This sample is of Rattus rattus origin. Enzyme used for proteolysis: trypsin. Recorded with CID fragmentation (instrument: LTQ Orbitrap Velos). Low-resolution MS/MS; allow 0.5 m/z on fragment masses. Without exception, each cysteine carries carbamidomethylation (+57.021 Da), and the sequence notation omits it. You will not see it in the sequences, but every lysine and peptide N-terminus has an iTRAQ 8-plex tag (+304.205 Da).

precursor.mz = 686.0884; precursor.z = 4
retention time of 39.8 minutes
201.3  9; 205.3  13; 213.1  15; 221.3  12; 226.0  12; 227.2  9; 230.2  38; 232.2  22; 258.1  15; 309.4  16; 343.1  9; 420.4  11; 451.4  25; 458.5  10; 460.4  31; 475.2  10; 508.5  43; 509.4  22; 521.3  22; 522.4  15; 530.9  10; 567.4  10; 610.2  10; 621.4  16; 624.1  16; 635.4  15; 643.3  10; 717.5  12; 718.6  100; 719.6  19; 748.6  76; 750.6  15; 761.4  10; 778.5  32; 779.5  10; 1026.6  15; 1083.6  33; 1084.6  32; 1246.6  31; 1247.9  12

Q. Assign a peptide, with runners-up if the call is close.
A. DFSEDQGYPDPPNPCPLGK
Match probability: 99%
Not ruled out: none

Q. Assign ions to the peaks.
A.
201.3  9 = n/a; 205.3  13 = n/a; 213.1  15 = n/a; 221.3  12 = n/a; 226.0  12 = n/a; 227.2  9 = n/a; 230.2  38 = n/a; 232.2  22 = n/a; 258.1  15 = n/a; 309.4  16 = n/a; 343.1  9 = n/a; 420.4  11 = b(1); 451.4  25 = y(1); 458.5  10 = n/a; 460.4  31 = n/a; 475.2  10 = n/a; 508.5  43 = y(2); 509.4  22 = n/a; 521.3  22 = n/a; 522.4  15 = n/a; 530.9  10 = n/a; 567.4  10 = b(2); 610.2  10 = n/a; 621.4  16 = y(3); 624.1  16 = n/a; 635.4  15 = n/a; 643.3  10 = n/a; 717.5  12 = n/a; 718.6  100 = y(4); 719.6  19 = y(4)+i; 748.6  76 = y(11)^2; 750.6  15 = n/a; 761.4  10 = n/a; 778.5  32 = b(11)^2; 779.5  10 = n/a; 1026.6  15 = b(6); 1083.6  33 = b(7); 1084.6  32 = n/a; 1246.6  31 = b(8); 1247.9  12 = n/a

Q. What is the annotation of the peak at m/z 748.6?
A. m/z 748.6 corresponds to y(11)^2, i.e. the last 11 residues (PDPPNPCPLGK), charge 2+.

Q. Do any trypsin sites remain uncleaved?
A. Missed cleavages: none.